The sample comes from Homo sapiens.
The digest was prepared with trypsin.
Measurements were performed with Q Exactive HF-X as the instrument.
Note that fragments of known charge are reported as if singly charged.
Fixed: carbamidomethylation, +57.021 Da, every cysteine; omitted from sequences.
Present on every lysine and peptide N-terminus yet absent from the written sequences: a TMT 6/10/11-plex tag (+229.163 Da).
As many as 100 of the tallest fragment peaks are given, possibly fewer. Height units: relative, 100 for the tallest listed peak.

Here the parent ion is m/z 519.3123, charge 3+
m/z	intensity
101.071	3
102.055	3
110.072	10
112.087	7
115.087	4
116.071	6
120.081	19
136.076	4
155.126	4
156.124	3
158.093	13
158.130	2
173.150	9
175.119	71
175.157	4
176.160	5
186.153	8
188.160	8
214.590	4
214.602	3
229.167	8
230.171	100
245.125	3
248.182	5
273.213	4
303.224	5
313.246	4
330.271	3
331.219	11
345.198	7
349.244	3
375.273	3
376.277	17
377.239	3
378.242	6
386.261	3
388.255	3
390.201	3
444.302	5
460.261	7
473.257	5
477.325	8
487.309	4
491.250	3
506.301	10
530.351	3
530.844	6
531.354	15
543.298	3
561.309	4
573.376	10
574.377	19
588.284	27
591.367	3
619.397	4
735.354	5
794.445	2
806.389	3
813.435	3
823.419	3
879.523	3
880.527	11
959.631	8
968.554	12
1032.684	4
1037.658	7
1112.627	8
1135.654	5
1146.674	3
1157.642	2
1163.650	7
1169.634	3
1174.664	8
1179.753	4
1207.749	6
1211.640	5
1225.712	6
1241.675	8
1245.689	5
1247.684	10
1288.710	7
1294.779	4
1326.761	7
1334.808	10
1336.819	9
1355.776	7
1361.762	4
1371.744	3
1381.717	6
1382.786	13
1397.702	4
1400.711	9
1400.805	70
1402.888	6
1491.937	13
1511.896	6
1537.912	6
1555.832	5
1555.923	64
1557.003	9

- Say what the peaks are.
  {"175.119": "y1 +R", "1112.627": "y8", "1225.712": "y9 +I", "331.219": "b1 +T", "444.302": "b2 +I", "959.631": "b5 +TGK", "530.844": "b6²⁺ +T", "1207.749": "b7 +F", "1294.779": "b8 +S", "158.093": "y1-NH3", "245.125": "y2-NH3", "303.224": "a1", "1179.753": "a7", "1555.923": "precursor", "112.087": "immonium R-NH3", "120.081": "immonium F", "230.171": "tag ion"}

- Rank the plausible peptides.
  TITGKTFSSR (0.99)

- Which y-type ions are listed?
  y1, y8 and y9.

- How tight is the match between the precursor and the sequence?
  The error is +1.0 ppm, given a calculated m/z of 519.3118.